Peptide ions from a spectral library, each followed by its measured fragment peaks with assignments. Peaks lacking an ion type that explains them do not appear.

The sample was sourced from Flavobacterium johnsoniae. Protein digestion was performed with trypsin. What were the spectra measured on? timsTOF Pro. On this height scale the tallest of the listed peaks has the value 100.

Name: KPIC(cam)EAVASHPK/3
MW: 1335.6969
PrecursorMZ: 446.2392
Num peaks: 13
226.155 12 b2
321.230 22 b3-H2O
322.149 8 internal-SHP
339.238 12 b3
363.213 6 y3-H2O
499.270 64 b4
521.284 6 y5-H2O
539.292 100 y5
628.307 36 b5
638.360 72 y6
670.318 14 internal-PIC(cam)EAV
699.349 95 b6
709.393 11 y7
Confidence: very high